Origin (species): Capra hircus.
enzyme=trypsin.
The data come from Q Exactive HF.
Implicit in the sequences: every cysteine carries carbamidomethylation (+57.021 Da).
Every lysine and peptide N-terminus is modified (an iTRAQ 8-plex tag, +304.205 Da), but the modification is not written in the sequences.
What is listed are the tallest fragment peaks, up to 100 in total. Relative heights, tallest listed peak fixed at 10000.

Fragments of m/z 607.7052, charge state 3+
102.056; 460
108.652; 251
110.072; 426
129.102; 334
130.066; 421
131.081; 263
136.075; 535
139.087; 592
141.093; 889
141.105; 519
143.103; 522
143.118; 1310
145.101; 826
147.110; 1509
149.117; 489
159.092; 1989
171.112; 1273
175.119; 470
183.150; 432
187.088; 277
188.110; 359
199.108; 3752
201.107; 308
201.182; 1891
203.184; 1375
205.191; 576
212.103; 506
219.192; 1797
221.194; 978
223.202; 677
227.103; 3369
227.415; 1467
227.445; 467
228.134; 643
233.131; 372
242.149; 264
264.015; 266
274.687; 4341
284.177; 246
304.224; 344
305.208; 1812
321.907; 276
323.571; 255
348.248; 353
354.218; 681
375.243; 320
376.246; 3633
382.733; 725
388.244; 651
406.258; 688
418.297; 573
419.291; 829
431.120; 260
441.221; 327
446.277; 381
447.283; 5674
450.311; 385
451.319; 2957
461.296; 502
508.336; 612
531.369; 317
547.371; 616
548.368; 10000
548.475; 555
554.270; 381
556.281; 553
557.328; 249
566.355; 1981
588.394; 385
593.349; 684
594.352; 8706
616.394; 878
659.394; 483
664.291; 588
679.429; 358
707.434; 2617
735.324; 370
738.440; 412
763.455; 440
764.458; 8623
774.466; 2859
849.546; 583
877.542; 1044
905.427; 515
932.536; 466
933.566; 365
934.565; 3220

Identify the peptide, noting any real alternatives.
AAFIGIGLPEPK
Confidence in the match: 99%
Competing matches: none in contention

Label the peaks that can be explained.
451.319 y1
548.368 y2
274.687 y2²⁺
774.466 y4
376.246 b1
447.283 b2
594.352 b3
707.434 b4
764.458 b5
877.542 b6
934.565 b7
659.394 y3-H2O
348.248 a1
419.291 a2
566.355 a3
849.546 a6
143.118 IG-CO internal
171.112 IG internal
199.108 PE-CO internal
227.103 PE internal
228.134 GIG internal
102.056 immonium E
305.208 whole tag

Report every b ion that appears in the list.
b1, b2, b3, b4, b5, b6 and b7.

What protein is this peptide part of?
Dihydropyrimidine dehydrogenase [NADP(+)] (DPYD, A0A452EUG4), residues 278 to 289; the same sequence is also encoded elsewhere (other genes: 2).